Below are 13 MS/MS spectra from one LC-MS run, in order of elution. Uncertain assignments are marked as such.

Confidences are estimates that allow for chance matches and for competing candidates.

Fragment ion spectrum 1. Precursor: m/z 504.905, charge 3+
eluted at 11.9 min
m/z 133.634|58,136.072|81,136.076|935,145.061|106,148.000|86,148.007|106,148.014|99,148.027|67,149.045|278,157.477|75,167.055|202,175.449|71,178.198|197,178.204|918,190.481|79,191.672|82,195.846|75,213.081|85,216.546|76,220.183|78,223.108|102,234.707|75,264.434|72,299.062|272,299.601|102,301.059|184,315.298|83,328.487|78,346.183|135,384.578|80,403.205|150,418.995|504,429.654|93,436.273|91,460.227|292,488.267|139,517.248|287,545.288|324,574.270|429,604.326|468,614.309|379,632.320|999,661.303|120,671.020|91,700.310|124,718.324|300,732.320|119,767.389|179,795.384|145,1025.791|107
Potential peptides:
  [TMT6plex]-GSGGGSYGSGGGGGGGR (prob. 0.99)
Matched intensity: 54% | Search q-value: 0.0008
Marked peaks: 632.32 [b6], 136.08 [imm Y], 604.33 [a6], 574.27 [y8], 614.31 [b6-H2O], 545.29 [b5], 718.32 [y10], 460.23 [y6], 517.25 [y7], 767.39 [a7], 403.21 [y5], 795.38 [b7], 488.27 [b4], 346.18 [y4], 700.31 [y10-H2O], 661.30 [y9], 145.06 [int(SG)]

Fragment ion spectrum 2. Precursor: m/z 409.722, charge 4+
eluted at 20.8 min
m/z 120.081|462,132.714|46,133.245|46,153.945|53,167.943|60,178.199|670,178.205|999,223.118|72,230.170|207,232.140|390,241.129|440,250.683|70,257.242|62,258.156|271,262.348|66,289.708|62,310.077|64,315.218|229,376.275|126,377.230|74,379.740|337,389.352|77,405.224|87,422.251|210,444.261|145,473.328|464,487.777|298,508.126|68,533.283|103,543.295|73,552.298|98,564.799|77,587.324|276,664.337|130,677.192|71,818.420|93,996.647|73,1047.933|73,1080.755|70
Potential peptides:
  TRFQESEERPK[TMT6plex] (prob. 0.99)
Matched intensity: 47% | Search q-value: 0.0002
Marked peaks: 473.33 [y2], 120.08 [imm F], 241.13 [b2-NH3], 379.74 [y4(2+)], 487.78 [y6(2+)], 258.16 [b2], 315.22 [y3(2+)], 230.17 [cleaved tag], 444.26 [y5(2+)], 376.28 [y1], 533.28 [b4], 552.30 [y7(2+)], 405.22 [b3], 377.23 [a3], 543.30 [y7-H2O(2+)]

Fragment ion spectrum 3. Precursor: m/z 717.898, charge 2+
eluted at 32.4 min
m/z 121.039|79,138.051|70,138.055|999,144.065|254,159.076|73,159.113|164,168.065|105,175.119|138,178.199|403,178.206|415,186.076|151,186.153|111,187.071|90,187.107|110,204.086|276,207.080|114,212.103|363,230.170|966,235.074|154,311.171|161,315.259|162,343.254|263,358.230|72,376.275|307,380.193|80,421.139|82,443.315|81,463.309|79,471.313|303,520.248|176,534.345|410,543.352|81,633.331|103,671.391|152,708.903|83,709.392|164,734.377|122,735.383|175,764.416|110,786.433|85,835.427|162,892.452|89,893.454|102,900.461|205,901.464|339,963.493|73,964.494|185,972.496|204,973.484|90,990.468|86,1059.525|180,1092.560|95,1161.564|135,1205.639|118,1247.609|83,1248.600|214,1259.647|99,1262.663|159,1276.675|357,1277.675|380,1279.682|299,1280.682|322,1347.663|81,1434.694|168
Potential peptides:
  [TMT6plex]-LQAEN[Deamidated]DASK[TMT6plex] (prob. 0.98)
Matched intensity: 34% | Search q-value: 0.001
Marked peaks: 230.17 [cleaved tag], 534.35 [y3], 901.46 [b6], 376.28 [y1], 471.31 [b2], 343.25 [b1], 972.50 [b7], 964.49 [y7], 1059.53 [b8], 709.39 [precursor-NH3(2+)], 315.26 [a1], 671.39 [b4], 764.42 [y5], 893.45 [y6], 1092.56 [y8], 786.43 [b5], 708.90 [precursor-H2O(2+)], 443.32 [a2], 463.31 [y2]

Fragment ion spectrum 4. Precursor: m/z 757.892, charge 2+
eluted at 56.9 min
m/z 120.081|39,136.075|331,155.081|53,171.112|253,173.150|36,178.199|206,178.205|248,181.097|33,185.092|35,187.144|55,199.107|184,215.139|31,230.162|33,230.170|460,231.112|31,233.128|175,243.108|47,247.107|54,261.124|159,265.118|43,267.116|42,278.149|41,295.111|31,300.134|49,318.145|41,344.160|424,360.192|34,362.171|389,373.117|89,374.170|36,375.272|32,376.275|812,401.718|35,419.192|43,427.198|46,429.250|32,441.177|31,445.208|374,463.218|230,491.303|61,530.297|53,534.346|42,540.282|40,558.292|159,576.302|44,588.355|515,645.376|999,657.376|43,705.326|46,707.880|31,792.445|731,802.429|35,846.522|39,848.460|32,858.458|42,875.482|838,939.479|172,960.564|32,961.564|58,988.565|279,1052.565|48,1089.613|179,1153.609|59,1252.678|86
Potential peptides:
  TPYTIM[Oxidation]FGPDK[TMT6plex] (prob. 0.99)
Matched intensity: 84% | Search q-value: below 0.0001
Marked peaks: 645.38 [y4], 875.48 [y6-CH4SO], 376.28 [y1], 792.45 [y5], 588.36 [y3], 230.17 [cleaved tag], 344.16 [b3-H2O], 362.17 [b3], 445.21 [b4-H2O], 136.08 [imm Y], 988.57 [y7-CH4SO], 171.11 [a2], 463.22 [b4], 199.11 [b2], 1089.61 [y8-CH4SO], 233.13 [int(PY-CO)], 939.48 [y6], 261.12 [int(PY)], 558.29 [b5-H2O], 1252.68 [y9-CH4SO], 491.30 [y2], 1153.61 [y8], 187.14 [int(TI-CO)], 247.11 [int(YT-H2O)], 155.08 [int(GP)], 1052.57 [y7], 705.33 [b6-H2O], 576.30 [b5], 265.12 [int(YT)], 267.12 [int(M[Oxidation]F-CO)], 120.08 [imm F], 181.10 [b2-H2O], 215.14 [int(TI)], 295.11 [int(M[Oxidation]F)]

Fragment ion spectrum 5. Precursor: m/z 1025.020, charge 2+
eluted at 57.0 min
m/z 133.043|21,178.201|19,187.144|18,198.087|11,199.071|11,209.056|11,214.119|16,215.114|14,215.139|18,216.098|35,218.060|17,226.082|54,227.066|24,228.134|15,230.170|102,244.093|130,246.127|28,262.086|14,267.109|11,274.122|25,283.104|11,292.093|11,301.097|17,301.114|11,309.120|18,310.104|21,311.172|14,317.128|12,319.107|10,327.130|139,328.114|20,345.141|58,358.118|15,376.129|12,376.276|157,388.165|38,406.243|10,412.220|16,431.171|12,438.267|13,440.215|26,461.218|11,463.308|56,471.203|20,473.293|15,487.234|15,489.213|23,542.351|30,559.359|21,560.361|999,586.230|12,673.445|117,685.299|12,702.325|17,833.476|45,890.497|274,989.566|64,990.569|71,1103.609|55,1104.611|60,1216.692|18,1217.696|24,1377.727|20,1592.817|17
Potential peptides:
  NETLGGTC[Carbamidomethyl]LNVGC[Carbamidomethyl]IPSK[TMT6plex] (prob. 0.99)
Matched intensity: 89% | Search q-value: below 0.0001
Marked peaks: 560.36 [y3], 890.50 [y6], 376.28 [y1], 327.13 [b3-H2O], 244.09 [b2], 673.45 [y4], 230.17 [cleaved tag], 990.57 [y7 13C], 989.57 [y7], 1104.61 [y8 13C], 345.14 [b3], 463.31 [y2], 1103.61 [y8], 226.08 [b2-H2O], 833.48 [y5], 388.17 [int(C[Carbamidomethyl]LN)], 216.10 [a2], 542.35 [y3-H2O], 246.13 [int(C[Carbamidomethyl]L-CO)], 440.22 [b4-H2O], 274.12 [int(C[Carbamidomethyl]L)], 1217.70 [y9 13C], 227.07 [b2-NH3], 489.21 [int(TC[Carbamidomethyl]LN)], 133.04 [imm C(cam)], 328.11 [b3-NH3], 187.14 [int(TL-CO)], 1216.69 [y9], 215.14 [int(TL)], 301.10 [int(GTC[Carbamidomethyl]-H2O)], 218.06 [int(GC[Carbamidomethyl])], 214.12 [int(NV)], 228.13 [int(LN)], 487.23 [int(C[Carbamidomethyl]LNV)], 262.09 [int(TC[Carbamidomethyl])], 317.13 [int(VGC[Carbamidomethyl])], 376.13 [int(GGTC[Carbamidomethyl])], 431.17 [int(NVGC[Carbamidomethyl])], 319.11 [int(GTC[Carbamidomethyl])]

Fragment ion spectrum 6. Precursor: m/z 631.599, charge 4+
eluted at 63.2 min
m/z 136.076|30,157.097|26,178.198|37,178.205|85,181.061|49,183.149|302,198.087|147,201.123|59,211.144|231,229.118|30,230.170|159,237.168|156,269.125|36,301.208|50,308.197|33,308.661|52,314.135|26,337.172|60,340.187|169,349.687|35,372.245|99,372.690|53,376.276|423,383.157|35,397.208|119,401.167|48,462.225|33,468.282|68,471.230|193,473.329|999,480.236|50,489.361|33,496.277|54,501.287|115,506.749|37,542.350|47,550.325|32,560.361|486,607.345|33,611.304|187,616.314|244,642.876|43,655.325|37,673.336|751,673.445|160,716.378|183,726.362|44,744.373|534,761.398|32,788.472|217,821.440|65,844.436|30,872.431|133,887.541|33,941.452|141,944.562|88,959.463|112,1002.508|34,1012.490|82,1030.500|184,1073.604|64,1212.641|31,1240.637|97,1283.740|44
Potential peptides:
  [TMT6plex]-AAEN[Deamidated]GAQSAPLPLEGVDISPK[TMT6plex] (prob. 0.99)
Matched intensity: 86% | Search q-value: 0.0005
Marked peaks: 473.33 [y2], 673.34 [b5], 744.37 [b6], 560.36 [y3], 376.28 [y1], 183.15 [int(PL-CO)], 616.31 [b4], 211.14 [int(PL)], 788.47 [y5], 611.30 [int(PLEGVD)], 1030.50 [b9], 716.38 [a6], 340.19 [int(PLE)], 673.45 [y4], 230.17 [cleaved tag], 237.17 [y2(2+)], 941.45 [b8-H2O], 872.43 [b7], 397.21 [int(PLEG)], 501.29 [b3], 959.46 [b8], 372.25 [b2], 1240.64 [b11], 944.56 [y7], 1012.49 [b9-H2O], 1073.60 [y8], 201.12 [int(IS)], 496.28 [int(PLEGV)], 301.21 [b1], 401.17 [int(EGVD)], 542.35 [y3-H2O], 1283.74 [y10], 726.36 [b6-H2O], 655.33 [b5-H2O], 1002.51 [a9], 308.20 [int(PLP)], 887.54 [y6], 607.35 [int(PLPLEG)], 550.33 [int(PLPLE)], 1212.64 [a11], 844.44 [a7], 229.12 [int(DI)], 157.10 [int(GV)]

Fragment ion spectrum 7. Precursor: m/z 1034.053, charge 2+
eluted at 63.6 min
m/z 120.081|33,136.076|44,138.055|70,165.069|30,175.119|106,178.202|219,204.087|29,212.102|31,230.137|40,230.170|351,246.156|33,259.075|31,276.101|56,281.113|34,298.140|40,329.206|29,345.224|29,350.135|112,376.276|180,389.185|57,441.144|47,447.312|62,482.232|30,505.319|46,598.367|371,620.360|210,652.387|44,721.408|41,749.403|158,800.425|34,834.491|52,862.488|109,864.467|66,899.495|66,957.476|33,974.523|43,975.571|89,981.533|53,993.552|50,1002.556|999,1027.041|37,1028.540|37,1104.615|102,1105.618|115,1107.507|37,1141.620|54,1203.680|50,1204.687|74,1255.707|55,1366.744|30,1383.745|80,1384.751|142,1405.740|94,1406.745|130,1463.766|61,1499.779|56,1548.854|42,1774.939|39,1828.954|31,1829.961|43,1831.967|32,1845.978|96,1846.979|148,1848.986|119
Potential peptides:
  [TMT6plex]-KFDEILEVSDGIM[Oxidation]VAR (prob. 0.80)
  K[TMT6plex]FDEILEVSDGIM[Oxidation]VAR (prob. 0.15)
Marked peaks, assuming the first: 598.37 [y6-CH4SO], 230.17 [cleaved tag], 620.36 [b3], 749.40 [b4], 1406.75 [b10 13C], 1105.62 [b7 13C], 862.49 [b5], 175.12 [y1], 1104.62 [b7], 1405.74 [b10], 975.57 [b6], 1383.75 [y13-CH4SO], 899.50 [y9-CH4SO], 1141.62 [y11-CH4SO], 834.49 [a5], 1203.68 [b8], 721.41 [a4], 1028.54 [y10-CH4SO], 800.43 [y8-CH4SO], 246.16 [y2], 120.08 [imm F], 345.22 [y3]

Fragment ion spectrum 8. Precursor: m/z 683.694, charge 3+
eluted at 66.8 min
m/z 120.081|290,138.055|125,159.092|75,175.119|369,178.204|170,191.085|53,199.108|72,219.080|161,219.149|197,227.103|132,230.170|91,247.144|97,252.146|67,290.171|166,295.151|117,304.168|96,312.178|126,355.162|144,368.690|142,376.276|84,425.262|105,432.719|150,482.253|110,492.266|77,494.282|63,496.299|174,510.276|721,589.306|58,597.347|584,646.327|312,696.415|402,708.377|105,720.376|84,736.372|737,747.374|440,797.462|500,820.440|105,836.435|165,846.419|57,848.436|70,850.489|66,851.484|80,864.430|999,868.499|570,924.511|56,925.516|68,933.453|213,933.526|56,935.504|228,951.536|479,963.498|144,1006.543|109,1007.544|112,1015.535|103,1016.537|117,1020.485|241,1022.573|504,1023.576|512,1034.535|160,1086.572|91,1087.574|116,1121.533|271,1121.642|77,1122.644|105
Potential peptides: unassigned

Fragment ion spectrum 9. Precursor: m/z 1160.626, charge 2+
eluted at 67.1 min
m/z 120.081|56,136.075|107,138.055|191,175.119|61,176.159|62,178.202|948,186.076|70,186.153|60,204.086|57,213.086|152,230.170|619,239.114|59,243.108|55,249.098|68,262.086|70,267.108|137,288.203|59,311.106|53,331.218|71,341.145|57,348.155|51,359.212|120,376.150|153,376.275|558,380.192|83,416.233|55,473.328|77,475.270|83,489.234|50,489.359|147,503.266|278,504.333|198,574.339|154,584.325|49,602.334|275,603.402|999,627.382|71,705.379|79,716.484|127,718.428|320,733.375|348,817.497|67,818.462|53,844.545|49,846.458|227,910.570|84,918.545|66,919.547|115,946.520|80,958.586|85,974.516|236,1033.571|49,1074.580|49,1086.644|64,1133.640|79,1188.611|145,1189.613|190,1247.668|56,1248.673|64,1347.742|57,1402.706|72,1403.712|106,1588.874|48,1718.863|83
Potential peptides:
  [TMT6plex]-EGSVMLQVDVDTVN[Deamidated]GGLK[TMT6plex] (prob. 0.99)
Matched intensity: 59% | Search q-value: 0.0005
Marked peaks: 603.40 [y4], 230.17 [cleaved tag], 376.28 [y1], 733.38 [b5], 718.43 [y5], 503.27 [b3], 602.33 [b4], 974.52 [b7], 846.46 [b6], 1189.61 [b9 13C], 574.34 [a4], 489.36 [y2], 1188.61 [b9], 359.21 [b1], 1403.71 [b11 13C], 475.27 [a3], 946.52 [a7], 705.38 [a5], 1402.71 [b11], 331.22 [a1], 817.50 [y6], 918.55 [y7], 1248.67 [y10 13C], 1247.67 [y10], 416.23 [b2], 818.46 [a6], 1033.57 [y8], 584.33 [b4-H2O]

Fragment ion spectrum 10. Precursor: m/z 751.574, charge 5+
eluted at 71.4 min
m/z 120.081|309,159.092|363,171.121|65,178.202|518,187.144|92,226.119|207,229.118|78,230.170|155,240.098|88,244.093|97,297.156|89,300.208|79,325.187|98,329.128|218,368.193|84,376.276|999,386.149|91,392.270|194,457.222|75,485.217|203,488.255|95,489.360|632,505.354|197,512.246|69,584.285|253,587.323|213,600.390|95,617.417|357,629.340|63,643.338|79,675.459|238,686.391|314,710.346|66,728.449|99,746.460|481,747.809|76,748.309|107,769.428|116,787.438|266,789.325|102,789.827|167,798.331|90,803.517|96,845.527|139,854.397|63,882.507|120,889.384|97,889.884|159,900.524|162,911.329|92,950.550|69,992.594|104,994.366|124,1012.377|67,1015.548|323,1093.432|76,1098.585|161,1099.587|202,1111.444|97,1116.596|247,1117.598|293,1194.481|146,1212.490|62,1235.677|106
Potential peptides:
  C[Carbamidomethyl]PAGVVPAC[Carbamidomethyl]HNSEDTVTISGPQAAVNEFVEQLK[TMT6plex] (prob. 0.90)
Matched intensity: 51% | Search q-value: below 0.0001
Marked peaks: 376.28 [y1], 489.36 [y2], 746.46 [y4], 617.42 [y3], 120.08 [imm F], 584.29 [b6], 329.13 [b3], 226.12 [int(PQ)], 485.22 [b5], 789.83 [b15-H2O(2+) 13C], 889.88 [b17-NH3(2+)], 230.17 [cleaved tag], 845.53 [y5], 748.31 [b14(2+) 13C], 1235.68 [y8], 992.59 [y6], 789.33 [b15-H2O(2+)], 728.45 [y4-H2O], 325.19 [int(PAGV)], 244.09 [int(NE)], 889.38 [b17-H2O(2+)], 600.39 [y3-NH3], 386.15 [b4], 798.33 [b15(2+)], 297.16 [int(PQA)], 368.19 [int(PQAA)], 229.12 [int(VE)], 747.81 [b14(2+)], 457.22 [a5]

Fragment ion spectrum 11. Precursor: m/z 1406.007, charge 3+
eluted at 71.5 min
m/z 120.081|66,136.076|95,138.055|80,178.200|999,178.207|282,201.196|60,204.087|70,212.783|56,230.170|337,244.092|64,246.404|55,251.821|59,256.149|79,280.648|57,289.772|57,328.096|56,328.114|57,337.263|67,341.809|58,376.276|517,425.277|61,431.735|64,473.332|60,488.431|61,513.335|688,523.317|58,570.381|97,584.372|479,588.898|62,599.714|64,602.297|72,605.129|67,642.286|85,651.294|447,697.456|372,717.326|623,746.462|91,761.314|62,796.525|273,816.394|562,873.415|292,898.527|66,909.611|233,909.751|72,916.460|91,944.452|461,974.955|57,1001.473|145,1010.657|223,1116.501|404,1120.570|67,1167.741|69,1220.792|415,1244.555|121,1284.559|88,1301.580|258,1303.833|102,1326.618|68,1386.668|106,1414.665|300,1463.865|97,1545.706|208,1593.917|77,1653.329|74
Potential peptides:
  [TMT6plex]-NEEDVGAGDQGLMFGYATDETEEC[Carbamidomethyl]M[Oxidation]PLTIVLAHK[TMT6plex] selected as M+1 (prob. 0.95)
Matched intensity: 67% | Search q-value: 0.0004
Marked peaks: 513.34 [y2], 717.33 [b4], 816.39 [b5], 376.28 [y1], 584.37 [y3], 944.45 [b7], 1220.79 [y9], 1116.50 [b9], 697.46 [y4], 230.17 [cleaved tag], 1414.67 [b12], 873.42 [b6], 796.53 [y5], 1301.58 [b11], 909.61 [y6], 1010.66 [y7], 1545.71 [b13], 1001.47 [b8], 1244.56 [b10], 1386.67 [a12], 1303.83 [y10-CH4SO], 1463.87 [y11-CH4SO], 136.08 [imm Y], 916.46 [a7], 1284.56 [b11-NH3], 602.30 [b3], 120.08 [imm F], 244.09 [int(DQ)], 425.28 [int(PLTI)]

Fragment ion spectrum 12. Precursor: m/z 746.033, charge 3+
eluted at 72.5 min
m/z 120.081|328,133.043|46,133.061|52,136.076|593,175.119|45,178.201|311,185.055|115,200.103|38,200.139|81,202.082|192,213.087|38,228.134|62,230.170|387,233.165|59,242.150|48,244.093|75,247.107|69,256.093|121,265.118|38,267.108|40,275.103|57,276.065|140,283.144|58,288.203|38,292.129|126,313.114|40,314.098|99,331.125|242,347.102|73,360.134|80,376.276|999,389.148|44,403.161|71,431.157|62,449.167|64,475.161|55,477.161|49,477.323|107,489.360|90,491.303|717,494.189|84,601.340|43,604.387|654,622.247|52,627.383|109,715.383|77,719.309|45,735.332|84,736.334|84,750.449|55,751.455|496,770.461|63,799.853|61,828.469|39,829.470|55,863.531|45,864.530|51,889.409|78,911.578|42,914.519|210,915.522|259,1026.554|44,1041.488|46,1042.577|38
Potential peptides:
  SNEYQLIDC[Carbamidomethyl]AQYFLDK[TMT6plex] (prob. 0.99)
Matched intensity: 70% | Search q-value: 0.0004
Marked peaks: 376.28 [y1], 491.30 [y2], 604.39 [y3], 136.08 [imm Y], 751.46 [y4], 230.17 [cleaved tag], 120.08 [imm F], 331.13 [b3], 914.52 [y5], 202.08 [b2], 276.07 [int(DC[Carbamidomethyl])], 292.13 [int(YQ)], 185.06 [b2-NH3], 314.10 [b3-NH3], 494.19 [b4], 735.33 [b6], 360.13 [int(C[Carbamidomethyl]AQ)], 244.09 [int(NE)], 347.10 [int(DC[Carbamidomethyl]A)], 475.16 [int(DC[Carbamidomethyl]AQ)], 622.25 [b5], 477.16 [b4-NH3], 242.15 [int(QL)], 133.04 [imm C(cam)], 389.15 [int(IDC[Carbamidomethyl])], 313.11 [b3-H2O], 200.10 [int(AQ)], 1042.58 [y6]

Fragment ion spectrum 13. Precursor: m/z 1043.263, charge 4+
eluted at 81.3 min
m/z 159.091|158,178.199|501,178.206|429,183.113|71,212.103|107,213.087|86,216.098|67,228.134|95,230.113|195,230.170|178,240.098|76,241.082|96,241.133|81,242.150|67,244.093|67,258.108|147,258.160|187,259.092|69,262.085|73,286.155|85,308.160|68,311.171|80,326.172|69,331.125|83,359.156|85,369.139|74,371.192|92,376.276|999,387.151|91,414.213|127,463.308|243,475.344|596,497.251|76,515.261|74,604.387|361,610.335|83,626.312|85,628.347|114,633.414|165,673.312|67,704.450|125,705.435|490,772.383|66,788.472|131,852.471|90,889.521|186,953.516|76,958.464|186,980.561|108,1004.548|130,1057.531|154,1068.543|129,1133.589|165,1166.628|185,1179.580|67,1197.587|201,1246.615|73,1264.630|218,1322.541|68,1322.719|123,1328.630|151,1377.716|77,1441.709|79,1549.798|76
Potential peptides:
  WVQTLSDQVQEELQSSQVTQELTALMEDTM[Oxidation]TEVK[TMT6plex] (prob. 0.90)
Matched intensity: 72% | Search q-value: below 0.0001
Marked peaks: 376.28 [y1], 475.34 [y2], 705.44 [y4], 604.39 [y3], 1264.63 [y9-CH4SO], 1197.59 [y8], 230.11 [int(QT)], 258.16 [a2], 958.46 [b8], 889.52 [y6-CH4SO], 230.17 [cleaved tag], 1133.59 [y8-CH4SO], 159.09 [imm W], 1057.53 [b9], 1328.63 [y9], 258.11 [int(QE)], 788.47 [y5-CH4SO], 1004.55 [y7-CH4SO], 1068.54 [y7], 414.21 [b3], 628.35 [b5], 212.10 [int(QT-H2O)], 241.08 [int(EE-H2O)], 228.13 [int(VQ)], 371.19 [int(ELQ)], 387.15 [int(QEE)], 852.47 [y5], 286.16 [b2], 359.16 [int(TQE)], 610.34 [b5-H2O], 331.13 [int(SDQ)], 1441.71 [y10], 1377.72 [y10-CH4SO], 1549.80 [y12-CH4SO], 240.10 [int(QE-H2O)], 497.25 [b4-H2O], 953.52 [y6], 369.14 [int(QEE-H2O)], 515.26 [b4], 259.09 [int(EE)], 242.15 [int(LQ)], 216.10 [int(QS)], 244.09 [int(DQ)], 1179.58 [y8-H2O]

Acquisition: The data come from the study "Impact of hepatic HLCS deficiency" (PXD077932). Source organism: Mus musculus. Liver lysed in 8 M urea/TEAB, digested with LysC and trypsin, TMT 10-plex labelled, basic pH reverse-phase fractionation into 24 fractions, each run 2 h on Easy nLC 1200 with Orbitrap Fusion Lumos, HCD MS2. Recorded for this sample: run type: fraction series; material: liver; genotype: Hlcs floxed; time: 24 h fasted; tmt mix: eGFP-injected control and iCre-injected Hlcs liver knockout; fraction: 14. Proteins were digested with trypsin. Peptides were fragmented with HCD and the spectra were recorded on Orbitrap Fusion Lumos.